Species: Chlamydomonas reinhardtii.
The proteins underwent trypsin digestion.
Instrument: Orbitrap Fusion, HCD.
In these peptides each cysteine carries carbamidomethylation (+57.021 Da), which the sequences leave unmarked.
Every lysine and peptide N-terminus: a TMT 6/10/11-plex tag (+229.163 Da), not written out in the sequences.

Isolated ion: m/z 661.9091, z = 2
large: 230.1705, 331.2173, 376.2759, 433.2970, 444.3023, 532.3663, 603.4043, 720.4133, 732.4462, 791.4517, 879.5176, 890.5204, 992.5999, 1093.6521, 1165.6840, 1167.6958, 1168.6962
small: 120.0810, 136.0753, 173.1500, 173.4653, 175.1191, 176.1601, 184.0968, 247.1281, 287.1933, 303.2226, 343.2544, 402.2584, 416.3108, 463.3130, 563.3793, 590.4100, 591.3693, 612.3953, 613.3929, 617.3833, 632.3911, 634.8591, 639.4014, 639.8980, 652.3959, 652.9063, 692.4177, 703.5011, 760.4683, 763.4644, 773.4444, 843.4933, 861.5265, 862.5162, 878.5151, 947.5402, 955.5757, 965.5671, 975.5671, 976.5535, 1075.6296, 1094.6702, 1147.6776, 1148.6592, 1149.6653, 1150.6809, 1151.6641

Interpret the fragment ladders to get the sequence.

Precursor m/z = 661.9091, charge = 2+, neutral mass = 1321.804 Da.

We read the y series from the C-terminus, starting from water plus a proton (19.018):
y1 376.2759: +357.2581 = K(+229.16)
y2 433.2970: +57.0211 = G
y3 532.3663: +99.0693 = V
y4 603.4043: +71.0380 = A
y5 732.4462: +129.0419 = E
y6 879.5176: +147.0714 = F
y7 992.5999: +113.0823 = L/I
Interval from the last y ion to the full peptide (MH+): 330.21 = T with the terminal +229.16

The b series goes from the N-terminus, and its starting value is a proton (1.007):
b1 331.2173: +330.2100 = T with the terminal +229.16
b2 444.3023: +113.0850 = L/I
b3 591.3693: +147.0670 = F
b4 720.4133: +129.0440 = E
b5 791.4517: +71.0384 = A
b6 890.5204: +99.0687 = V
b7 947.5402: +57.0198 = G
Going from the last b ion to the whole peptide (MH+ minus water): 357.26 = K(+229.16)

Peptide match TIFEAVGK; calc. mass 1321.801 Da. These steps cannot tell L from I.

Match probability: 99%
Assignments: {"376.2759": "y1", "433.2970": "y2", "532.3663": "y3", "603.4043": "y4", "732.4462": "y5", "879.5176": "y6", "992.5999": "y7", "331.2173": "b1", "444.3023": "b2", "591.3693": "b3", "720.4133": "b4", "791.4517": "b5", "890.5204": "b6", "947.5402": "b7", "975.5671": "y7-NH3", "773.4444": "b5-H2O", "303.2226": "a1", "416.3108": "a2", "563.3793": "a3", "692.4177": "a4", "652.9063": "p-H2O^2", "120.0810": "immonium F", "230.1705": "intact tag"}